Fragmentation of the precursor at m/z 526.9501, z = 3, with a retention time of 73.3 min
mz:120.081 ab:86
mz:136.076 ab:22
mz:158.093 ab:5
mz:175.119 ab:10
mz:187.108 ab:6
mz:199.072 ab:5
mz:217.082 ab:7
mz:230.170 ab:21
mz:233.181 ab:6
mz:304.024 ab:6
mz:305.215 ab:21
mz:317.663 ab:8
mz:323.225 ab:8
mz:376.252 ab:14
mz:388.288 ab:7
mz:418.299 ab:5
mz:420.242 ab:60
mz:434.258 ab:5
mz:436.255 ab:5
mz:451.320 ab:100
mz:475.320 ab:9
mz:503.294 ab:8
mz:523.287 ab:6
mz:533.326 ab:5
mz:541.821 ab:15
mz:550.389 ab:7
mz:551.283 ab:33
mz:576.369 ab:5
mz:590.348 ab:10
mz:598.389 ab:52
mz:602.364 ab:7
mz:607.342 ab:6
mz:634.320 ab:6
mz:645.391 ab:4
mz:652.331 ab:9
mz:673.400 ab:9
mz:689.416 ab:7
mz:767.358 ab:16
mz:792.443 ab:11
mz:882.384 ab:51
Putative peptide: (tmtpro)-DMTDDVFK(tmtpro) (99%)
Mass error: +1.8 ppm
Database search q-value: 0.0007
From protein: Formimidoyltransferase-cyclodeaminase (Ftcd, O88618)
Species: Rattus norvegicus
Measured neutral mass: 1577.828 Da
Annotation:
ion	m/z
immonium F	120.081
int. TD-H2O	199.072
int. TD	217.082
cleaved tag	305.215
b1	420.242
y1	451.320
a2	523.287
b2	551.283
y2	598.389
b3-H2O	634.320
b3	652.331
b4	767.358
b5	882.384
Probably mixed in: (tmtpro)-AVTSEIAVLQSR/3 at m/z 526.65, with y1 175.119, b2 475.320, y4 503.294, b3 576.369, y5 602.364, y6 673.400, b5 792.443

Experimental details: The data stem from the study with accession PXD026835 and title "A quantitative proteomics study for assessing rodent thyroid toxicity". The analysed material came from Rattus norvegicus. Recorded for this sample: strain: Wistar (RjHan:WI), male; material: liver; fraction: 1. Enzymatic digestion was performed using trypsin. The measurements used Q Exactive HF as the mass spectrometer and HCD for fragmentation.